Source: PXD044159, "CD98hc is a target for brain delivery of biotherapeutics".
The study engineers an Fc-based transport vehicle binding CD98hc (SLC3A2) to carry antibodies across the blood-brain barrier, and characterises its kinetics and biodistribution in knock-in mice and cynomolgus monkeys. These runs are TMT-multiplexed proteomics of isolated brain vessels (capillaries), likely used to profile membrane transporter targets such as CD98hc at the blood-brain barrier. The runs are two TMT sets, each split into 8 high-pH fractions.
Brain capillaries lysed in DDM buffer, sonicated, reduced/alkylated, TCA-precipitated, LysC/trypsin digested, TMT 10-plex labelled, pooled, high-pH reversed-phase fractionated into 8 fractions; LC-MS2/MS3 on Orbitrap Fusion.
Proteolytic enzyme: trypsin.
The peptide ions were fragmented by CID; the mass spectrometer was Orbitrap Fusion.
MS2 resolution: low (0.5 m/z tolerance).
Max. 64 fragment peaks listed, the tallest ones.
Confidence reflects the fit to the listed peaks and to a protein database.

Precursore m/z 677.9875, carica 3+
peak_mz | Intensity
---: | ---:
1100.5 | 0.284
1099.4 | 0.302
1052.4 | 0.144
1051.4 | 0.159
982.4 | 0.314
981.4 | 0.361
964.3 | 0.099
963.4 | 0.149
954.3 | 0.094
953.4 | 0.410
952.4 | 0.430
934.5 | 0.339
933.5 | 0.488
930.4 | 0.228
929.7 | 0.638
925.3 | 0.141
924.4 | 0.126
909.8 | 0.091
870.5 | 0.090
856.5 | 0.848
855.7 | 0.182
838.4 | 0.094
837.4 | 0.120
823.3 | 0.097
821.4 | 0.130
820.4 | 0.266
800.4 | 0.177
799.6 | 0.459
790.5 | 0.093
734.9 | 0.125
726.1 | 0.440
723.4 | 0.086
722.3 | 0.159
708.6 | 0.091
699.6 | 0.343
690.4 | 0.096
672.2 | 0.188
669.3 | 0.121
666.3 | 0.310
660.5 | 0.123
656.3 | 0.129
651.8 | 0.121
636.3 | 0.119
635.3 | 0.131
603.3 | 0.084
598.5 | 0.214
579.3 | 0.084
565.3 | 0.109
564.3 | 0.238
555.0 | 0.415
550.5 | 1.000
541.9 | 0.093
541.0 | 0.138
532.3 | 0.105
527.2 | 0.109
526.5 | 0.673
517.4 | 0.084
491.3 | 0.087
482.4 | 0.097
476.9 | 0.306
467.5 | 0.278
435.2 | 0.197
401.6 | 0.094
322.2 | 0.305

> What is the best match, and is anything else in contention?
1) (tmt)-MAFDEEVGSDSAELFR [very high, 99%]

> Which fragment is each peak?
322.2 (y2), 435.2 (y3), 491.3 (y9^2), 541.0 (y10^2), 555.0 (b8^2), 564.3 (y4), 565.3 (y4+i), 579.3 (b3), 598.5 (b9^2), 635.3 (y5), 656.3 (b10^2), 672.2 (parent-18^3), 690.4 (b11-18^2), 699.6 (b11^2), 722.3 (y6), 723.4 (y6+i), 726.1 (b12-18^2), 734.9 (b12^2), 790.5 (b13-18^2), 799.6 (b13^2), 820.4 (y7-17), 821.4 (y7-17+i), 823.3 (b5), 837.4 (y7), 924.4 (y8), 929.7 (b15^2), 952.4 (b6), 981.4 (y9), 1051.4 (b7)

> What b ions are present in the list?
b3, b5, b6, b7, b8, b9, b10, b11, b12, b13 and b15.